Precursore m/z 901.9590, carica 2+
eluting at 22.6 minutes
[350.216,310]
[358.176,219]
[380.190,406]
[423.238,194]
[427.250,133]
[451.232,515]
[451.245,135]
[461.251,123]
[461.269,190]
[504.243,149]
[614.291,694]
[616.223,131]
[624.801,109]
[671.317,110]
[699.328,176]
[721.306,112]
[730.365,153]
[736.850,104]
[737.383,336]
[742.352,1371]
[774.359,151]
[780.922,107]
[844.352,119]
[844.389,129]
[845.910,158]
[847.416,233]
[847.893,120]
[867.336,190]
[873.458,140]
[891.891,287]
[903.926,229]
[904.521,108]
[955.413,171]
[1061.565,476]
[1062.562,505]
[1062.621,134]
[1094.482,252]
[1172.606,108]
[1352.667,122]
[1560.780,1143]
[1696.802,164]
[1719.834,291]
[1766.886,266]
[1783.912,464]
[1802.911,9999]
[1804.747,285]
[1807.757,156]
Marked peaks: 461.269: y5, 737.383: y7, 1061.565: y10, 1352.667: y12, 1560.780: y14, 380.190: b3, 451.232: b4, 614.291: b5, 742.352: b6, 847.416: y8-H2O, 1172.606: y11-NH3, 423.238: a4, 1802.911: precursor, 504.243: internal VQFE, 1062.562: y10 isotope
ID: LEHAYQPVQFEGSLGK
Estimated probability: 90%
Close rivals: n/a
Modifications: none
Theoretical neutral mass: 1801.8999 Da
Cleavages seen: 7 of 15
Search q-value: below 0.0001
Source protein: Protein PAT1 homolog 1 (Patl1, Q3TC46)
Residues: 469-484
Taxon: Mus musculus
Order not fixed by the main ion series: L1-E2, P7-Q9, F10-E11, G12-K16

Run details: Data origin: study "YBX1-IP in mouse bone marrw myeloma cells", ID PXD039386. The sample was obtained from Mus musculus. The sample: material: bone marrow myeloma cells; treatment: immunoprecipitation with anti-YBX1 antibody; extract: YBX1 immunoprecipitate, in-gel trypsin digest. Enzyme used for proteolysis: trypsin. For these measurements the instrument was Q Exactive HF and fragmentation was done by CID.